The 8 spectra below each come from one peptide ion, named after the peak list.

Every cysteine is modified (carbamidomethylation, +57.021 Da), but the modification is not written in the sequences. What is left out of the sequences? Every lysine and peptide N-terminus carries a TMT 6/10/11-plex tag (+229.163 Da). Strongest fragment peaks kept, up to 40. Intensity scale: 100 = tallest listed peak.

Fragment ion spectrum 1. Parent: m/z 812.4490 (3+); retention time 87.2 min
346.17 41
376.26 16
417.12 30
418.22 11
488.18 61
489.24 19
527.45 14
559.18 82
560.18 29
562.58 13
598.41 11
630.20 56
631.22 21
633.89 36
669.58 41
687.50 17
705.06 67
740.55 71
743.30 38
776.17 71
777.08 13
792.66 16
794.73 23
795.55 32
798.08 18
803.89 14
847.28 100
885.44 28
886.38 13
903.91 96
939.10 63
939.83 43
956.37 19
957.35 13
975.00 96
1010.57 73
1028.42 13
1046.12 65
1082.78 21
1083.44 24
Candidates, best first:
1) ASAPAAAAAAAAAAAAAAAALAAAAGGGR, 90%
Cleavages seen: 13 of 28
Peak assignments:
* 346.17 = y4
* 417.12 = y5
* 488.18 = y6
* 559.18 = y7
* 630.20 = y8
* 743.30 = y9
* 885.44 = y11
* 956.37 = y12
* 527.45 = b11++
* 598.41 = b13++
* 633.89 = b14++
* 669.58 = b15++
* 705.06 = b16++
* 740.55 = b17++
* 776.17 = b18++
* 847.28 = b20++
* 903.91 = b21++
* 939.10 = b22++
* 975.00 = b23++
* 418.22 = y5 isotope
* 489.24 = y6 isotope
* 560.18 = y7 isotope
* 631.22 = y8 isotope
* 886.38 = y11 isotope
* 957.35 = y12 isotope

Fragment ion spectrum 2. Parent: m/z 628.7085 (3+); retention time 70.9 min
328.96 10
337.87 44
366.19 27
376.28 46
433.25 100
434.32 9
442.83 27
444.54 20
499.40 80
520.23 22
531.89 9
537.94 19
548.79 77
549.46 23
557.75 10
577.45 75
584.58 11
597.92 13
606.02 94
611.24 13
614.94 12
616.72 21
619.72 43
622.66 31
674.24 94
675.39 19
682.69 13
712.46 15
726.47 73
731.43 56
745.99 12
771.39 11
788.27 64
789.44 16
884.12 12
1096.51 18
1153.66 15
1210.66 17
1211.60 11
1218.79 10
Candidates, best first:
1) GAAWGVLLVGGPGSGK, 99%
Cleavages seen: 9 of 15
Peak assignments:
* 376.28 = y1
* 433.25 = y2
* 520.23 = y3
* 674.24 = y5
* 337.87 = y5++
* 731.43 = y6
* 366.19 = y6++
* 788.27 = y7
* 444.54 = y8++
* 557.75 = y10++
* 771.39 = b6
* 442.83 = b7++
* 499.40 = b8++
* 1096.51 = b9
* 548.79 = b9++
* 1153.66 = b10
* 1210.66 = b11
* 606.02 = b11++
* 682.69 = b13++
* 726.47 = b14++
* 745.99 = b15-H2O++
* 577.45 = b10++ or y4
* 622.66 = prec-H2O+++
* 434.32 = y2 isotope
* 675.39 = y5 isotope
* 789.44 = y7 isotope
* 1211.60 = b11 isotope

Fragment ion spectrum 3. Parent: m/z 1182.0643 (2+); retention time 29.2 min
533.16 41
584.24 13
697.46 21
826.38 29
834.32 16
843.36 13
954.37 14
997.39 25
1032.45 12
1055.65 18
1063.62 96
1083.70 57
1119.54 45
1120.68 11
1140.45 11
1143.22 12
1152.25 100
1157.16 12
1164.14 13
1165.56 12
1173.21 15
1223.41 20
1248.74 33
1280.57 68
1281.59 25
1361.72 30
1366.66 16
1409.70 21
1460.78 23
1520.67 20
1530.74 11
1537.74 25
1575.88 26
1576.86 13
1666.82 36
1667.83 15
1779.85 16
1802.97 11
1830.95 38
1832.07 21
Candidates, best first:
1) APWIEQEGPEYWDQETR, 99%
Cleavages seen: 10 of 16
Peak assignments:
* 533.16 = y4
* 834.32 = y6
* 997.39 = y7
* 1223.41 = y9
* 1280.57 = y10
* 1409.70 = y11
* 1537.74 = y12
* 1666.82 = y13
* 1779.85 = y14
* 1032.45 = y16++
* 584.24 = b3
* 697.46 = b4
* 826.38 = b5
* 954.37 = b6
* 1083.70 = b7
* 1140.45 = b8
* 1366.66 = b10
* 1830.95 = b13
* 1520.67 = y12-NH3
* 1055.65 = a7
* 1802.97 = a13
* 1173.21 = prec-H2O++
* 1281.59 = y10 isotope
* 1667.83 = y13 isotope
* 1832.07 = b13 isotope

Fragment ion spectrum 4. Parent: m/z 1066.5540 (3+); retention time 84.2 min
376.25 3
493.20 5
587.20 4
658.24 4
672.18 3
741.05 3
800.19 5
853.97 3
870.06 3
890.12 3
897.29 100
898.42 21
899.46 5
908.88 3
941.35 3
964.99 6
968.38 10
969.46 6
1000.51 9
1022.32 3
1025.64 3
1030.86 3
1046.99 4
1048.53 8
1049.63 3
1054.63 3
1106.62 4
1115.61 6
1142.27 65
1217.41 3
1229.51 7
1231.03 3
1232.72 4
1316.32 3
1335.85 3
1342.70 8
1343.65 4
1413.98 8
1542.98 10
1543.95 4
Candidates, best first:
1) SDILSLEEILAEGTDLAETAPPPLCASR, 90%
Cleavages seen: 9 of 27
Peak assignments:
* 493.20 = y4
* 897.29 = y8
* 968.38 = y9
* 658.24 = b4
* 1229.51 = b9
* 1342.70 = b10
* 1542.98 = b12
* 964.99 = b16++
* 1000.51 = b17++
* 1115.61 = b19++
* 1142.27 = b20-H2O++
* 898.42 = y8 isotope
* 1343.65 = b10 isotope
* 1543.95 = b12 isotope

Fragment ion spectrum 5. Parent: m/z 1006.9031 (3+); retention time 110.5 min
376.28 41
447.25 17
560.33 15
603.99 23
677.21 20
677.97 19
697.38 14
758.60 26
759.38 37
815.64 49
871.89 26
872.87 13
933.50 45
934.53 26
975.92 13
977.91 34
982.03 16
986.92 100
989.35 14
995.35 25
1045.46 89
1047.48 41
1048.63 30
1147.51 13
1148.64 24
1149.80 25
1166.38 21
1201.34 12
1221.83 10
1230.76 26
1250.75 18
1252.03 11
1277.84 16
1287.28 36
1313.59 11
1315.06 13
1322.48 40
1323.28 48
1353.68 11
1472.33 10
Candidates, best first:
1) TLETYQQLFYLLQTNPLYLAK, 90%
Cleavages seen: 11 of 20
Peak assignments:
* 376.28 = y1
* 447.25 = y2
* 560.33 = y3
* 933.50 = y6
* 1047.48 = y7
* 1148.64 = y8
* 603.99 = b8++
* 1353.68 = b9
* 759.38 = b10++
* 815.64 = b11++
* 871.89 = b12++
* 986.92 = b14++
* 1322.48 = b20++
* 1277.84 = b19-H2O++
* 934.53 = y6 isotope
* 1048.63 = y7 isotope

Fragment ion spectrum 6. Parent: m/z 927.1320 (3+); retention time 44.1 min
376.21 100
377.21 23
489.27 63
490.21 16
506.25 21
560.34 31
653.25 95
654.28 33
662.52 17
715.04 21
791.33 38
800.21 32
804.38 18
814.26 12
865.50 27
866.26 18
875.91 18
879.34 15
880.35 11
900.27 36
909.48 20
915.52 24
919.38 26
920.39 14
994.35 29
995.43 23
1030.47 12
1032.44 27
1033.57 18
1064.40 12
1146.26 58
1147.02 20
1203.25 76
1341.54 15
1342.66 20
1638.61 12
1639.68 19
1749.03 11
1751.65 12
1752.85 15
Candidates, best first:
1) YLFPEDPSYSSTMIDDEALK, 99%
Cleavages seen: 12 of 19
Peak assignments:
* 376.21 = y1
* 489.27 = y2
* 560.34 = y3
* 804.38 = y5
* 919.38 = y6
* 1032.44 = y7
* 1064.40 = y17++
* 506.25 = b2
* 653.25 = b3
* 879.34 = b5
* 994.35 = b6
* 1341.54 = b9
* 715.04 = b10++
* 1146.26 = b18++
* 865.50 = b13-H2O++
* 377.21 = y1 isotope
* 490.21 = y2 isotope
* 654.28 = b3 isotope
* 880.35 = b5 isotope
* 920.39 = y6 isotope
* 995.43 = b6 isotope
* 1033.57 = y7 isotope

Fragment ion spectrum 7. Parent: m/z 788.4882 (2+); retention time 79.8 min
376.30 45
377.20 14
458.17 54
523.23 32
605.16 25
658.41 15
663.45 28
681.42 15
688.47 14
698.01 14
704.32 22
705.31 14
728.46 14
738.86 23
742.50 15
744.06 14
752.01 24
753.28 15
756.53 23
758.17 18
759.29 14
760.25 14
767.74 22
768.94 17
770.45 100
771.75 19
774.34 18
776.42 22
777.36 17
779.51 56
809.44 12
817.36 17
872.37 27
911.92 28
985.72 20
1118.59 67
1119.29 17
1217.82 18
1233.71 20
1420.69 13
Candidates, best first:
1) LDFVLTSLVALR, 99%
Cleavages seen: 6 of 11
Peak assignments:
* 658.41 = y6
* 872.37 = y8
* 1118.59 = y10
* 1233.71 = y11
* 605.16 = b3
* 704.32 = b4
* 817.36 = b5
* 458.17 = y4 or b2
* 779.51 = prec-H2O++

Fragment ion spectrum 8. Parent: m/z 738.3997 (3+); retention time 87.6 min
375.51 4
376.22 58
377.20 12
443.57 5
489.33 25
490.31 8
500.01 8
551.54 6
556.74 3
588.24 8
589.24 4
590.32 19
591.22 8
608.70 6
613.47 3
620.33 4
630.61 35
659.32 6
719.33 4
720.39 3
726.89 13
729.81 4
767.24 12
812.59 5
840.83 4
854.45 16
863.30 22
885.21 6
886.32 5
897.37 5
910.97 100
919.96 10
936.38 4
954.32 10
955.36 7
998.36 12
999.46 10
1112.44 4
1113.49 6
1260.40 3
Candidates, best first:
1) WTAPEAINFGCFTIK, 99%
Cleavages seen: 9 of 14
Peak assignments:
* 376.22 = y1
* 489.33 = y2
* 590.32 = y3
* 897.37 = y5
* 954.32 = y6
* 551.54 = y7++
* 588.24 = b3
* 885.21 = b6
* 998.36 = b7
* 500.01 = b7++
* 1112.44 = b8
* 556.74 = b8++
* 630.61 = b9++
* 863.30 = b13++
* 919.96 = b14++
* 719.33 = y4-H2O
* 936.38 = y6-H2O
* 729.81 = b11-H2O++
* 377.20 = y1 isotope
* 490.31 = y2 isotope
* 589.24 = b3 isotope
* 591.22 = y3 isotope
* 955.36 = y6 isotope

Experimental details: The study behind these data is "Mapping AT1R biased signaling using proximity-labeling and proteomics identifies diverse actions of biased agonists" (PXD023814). The sample was obtained from Homo sapiens. Digestion protease: trypsin. These are CID spectra. Fragment masses are of low resolution, good to about 0.5 m/z.